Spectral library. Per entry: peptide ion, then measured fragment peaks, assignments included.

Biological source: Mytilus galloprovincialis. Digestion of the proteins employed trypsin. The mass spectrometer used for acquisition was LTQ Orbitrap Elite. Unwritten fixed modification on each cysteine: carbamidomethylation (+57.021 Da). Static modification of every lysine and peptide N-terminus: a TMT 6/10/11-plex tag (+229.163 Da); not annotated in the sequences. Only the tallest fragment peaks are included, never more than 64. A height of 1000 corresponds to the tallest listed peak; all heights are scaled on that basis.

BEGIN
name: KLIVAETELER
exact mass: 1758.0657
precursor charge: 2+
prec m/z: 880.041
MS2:
<158.092, 30> = y1-NH3
<175.119, 289> = y1
<186.153, 27>
<188.159, 40>
<230.170, 329> = whole tag
<231.097, 27>
<251.248, 683>
<253.254, 493>
<255.248, 255>
<255.261, 579>
<259.262, 241>
<259.274, 878>
<269.124, 50>
<287.134, 41> = y2-NH3
<304.161, 27> = y2
<351.311, 30>
<417.245, 105> = y3
<431.304, 26>
<433.310, 36>
<543.382, 27>
<545.392, 33>
<546.289, 36> = y4
<559.432, 92> = a1
<587.428, 231> = b1
<647.336, 146> = y5
<656.470, 36>
<657.470, 54>
<659.477, 48>
<672.515, 37> = a2
<700.511, 129> = b2
<755.538, 62>
<758.549, 44>
<813.595, 132> = b3
<826.575, 32>
<847.414, 65> = y7
<859.590, 28>
<912.665, 80> = b4
<946.483, 68> = y8
<983.698, 83> = b5
<1059.572, 90> = y9
<1112.741, 135> = b6
<1172.650, 165> = y10
<1185.707, 30>
<1188.717, 28>
<1213.786, 38> = b7
<1298.799, 34>
<1300.792, 27>
<1314.838, 39> = a8
<1342.828, 67> = b8
<1427.829, 30>
<1430.839, 35>
<1455.919, 27> = b9
<1529.908, 143>
<1542.911, 25>
<1557.923, 88>
<1559.939, 39>
<1583.917, 42>
<1584.922, 241>
<1586.935, 84>
<1588.952, 33>
<1600.945, 107>
<1601.946, 1000>
<1604.952, 735>
<1759.071, 174> = precursor
END
Confidence: confident, 99%

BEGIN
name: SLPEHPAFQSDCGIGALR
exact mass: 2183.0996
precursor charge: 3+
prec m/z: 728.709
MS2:
<101.071, 42> = Imm-Q
<110.071, 1000> = Imm-H
<120.081, 176> = Imm-F
<136.075, 174>
<141.102, 178> = internal PA-CO
<166.062, 42>
<167.093, 66>
<169.097, 185> = internal PA
<175.119, 178> = y1
<191.119, 55>
<230.170, 476> = whole tag
<235.119, 48> = internal HP
<251.248, 569>
<253.254, 450>
<255.248, 355>
<255.261, 420>
<257.256, 284>
<259.262, 251>
<259.274, 584>
<315.260, 41>
<317.202, 160> = b1
<343.255, 107>
<376.275, 133>
<402.292, 134> = a2
<430.286, 469> = b2
<506.318, 124>
<527.340, 77> = b3
<562.354, 233>
<586.368, 46> = y6
<601.471, 46>
<623.166, 50>
<628.387, 311> = a4
<634.377, 71>
<656.382, 894> = b4
<691.398, 314>
<746.400, 215> = y7
<765.449, 95> = a5
<779.116, 47>
<793.440, 165> = b5
<828.455, 66>
<850.448, 417>
<861.423, 59> = y8
<948.462, 255> = y9
<1024.961, 54>
<1034.537, 77>
<1059.495, 77> = y10-NH3
<1076.510, 121> = y10
<1223.580, 258> = y11
<1294.618, 115> = y12
<1391.673, 278> = y13
END
Confidence: confident, 99%

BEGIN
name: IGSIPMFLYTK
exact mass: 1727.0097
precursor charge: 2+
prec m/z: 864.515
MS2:
<112.940, 82>
<196.367, 80>
<209.247, 85>
<229.101, 152>
<230.171, 637> = whole tag
<253.255, 964>
<255.249, 449>
<255.262, 1000>
<257.255, 325>
<259.275, 648>
<279.708, 97>
<287.590, 82>
<289.643, 75>
<308.275, 81>
<315.262, 93> = a1
<343.257, 91> = b1
<359.857, 75>
<376.171, 146>
<376.277, 117> = y1
<400.278, 149> = b2
<401.891, 76>
<434.267, 79>
<459.314, 178> = a3
<477.325, 164> = y2
<487.310, 609> = b3
<525.604, 84>
<527.334, 215>
<545.678, 85>
<567.269, 91>
<569.960, 98>
<572.398, 233> = a4
<600.396, 139> = b4
<618.479, 89>
<640.389, 226> = y3
<640.623, 84>
<648.152, 96>
<651.740, 111>
<716.934, 98>
<717.884, 97>
<751.418, 99>
<784.724, 93>
<811.904, 93>
<828.489, 96> = b6
<860.072, 99>
<862.467, 81>
<895.601, 100>
<904.829, 96>
<930.997, 106>
<933.342, 92>
<967.258, 105>
<1128.640, 197> = y7
<1135.174, 102>
<1143.983, 137>
<1278.823, 106>
<1321.517, 141>
<1362.944, 137>
<1387.159, 119>
<1396.463, 130>
<1412.545, 121>
<1434.749, 131>
<1437.633, 143>
<1460.561, 130>
<1684.751, 121>
<1701.959, 128>
END
Confidence: confident, 99%